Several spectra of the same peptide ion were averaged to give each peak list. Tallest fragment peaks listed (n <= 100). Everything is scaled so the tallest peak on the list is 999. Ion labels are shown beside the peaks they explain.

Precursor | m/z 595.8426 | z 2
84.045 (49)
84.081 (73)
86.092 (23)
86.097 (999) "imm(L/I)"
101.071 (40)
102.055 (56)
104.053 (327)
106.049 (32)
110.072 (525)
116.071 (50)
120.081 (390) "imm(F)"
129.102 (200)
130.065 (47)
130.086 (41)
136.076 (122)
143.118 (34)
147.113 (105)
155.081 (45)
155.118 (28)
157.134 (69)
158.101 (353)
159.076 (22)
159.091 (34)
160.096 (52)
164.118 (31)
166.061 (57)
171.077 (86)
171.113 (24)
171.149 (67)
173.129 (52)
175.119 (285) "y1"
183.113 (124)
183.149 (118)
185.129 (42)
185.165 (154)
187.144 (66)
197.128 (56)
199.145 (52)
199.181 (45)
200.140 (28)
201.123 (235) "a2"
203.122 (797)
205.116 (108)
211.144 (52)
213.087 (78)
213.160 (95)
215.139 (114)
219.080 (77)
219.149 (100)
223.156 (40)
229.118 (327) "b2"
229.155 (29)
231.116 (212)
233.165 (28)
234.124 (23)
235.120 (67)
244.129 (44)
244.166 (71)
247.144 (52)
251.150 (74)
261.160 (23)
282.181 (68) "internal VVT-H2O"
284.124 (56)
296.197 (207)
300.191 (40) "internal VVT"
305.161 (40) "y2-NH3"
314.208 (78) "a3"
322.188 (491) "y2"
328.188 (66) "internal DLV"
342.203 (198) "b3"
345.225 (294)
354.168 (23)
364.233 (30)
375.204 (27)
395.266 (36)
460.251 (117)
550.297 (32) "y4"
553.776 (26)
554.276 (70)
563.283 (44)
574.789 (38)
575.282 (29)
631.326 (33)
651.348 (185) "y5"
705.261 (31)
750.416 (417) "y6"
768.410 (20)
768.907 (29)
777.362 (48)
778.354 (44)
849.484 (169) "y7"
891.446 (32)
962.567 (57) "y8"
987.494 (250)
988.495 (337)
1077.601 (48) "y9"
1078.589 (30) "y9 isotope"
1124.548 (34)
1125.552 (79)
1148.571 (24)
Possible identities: {"LDLVVTLDFR": "99%"}
Chemical formula: C55H91N13O16
Explained intensity: 36%
Backbone bonds with an ion: 8 of 9
Source protein: Respiratory nitrate reductase 1 alpha chain (narG, P09152)
Species: Escherichia coli
Residues whose order the peaks leave open: L7-D8

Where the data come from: In terms of species, the sample is from Escherichia coli. MS2 fragmentation method: HCD.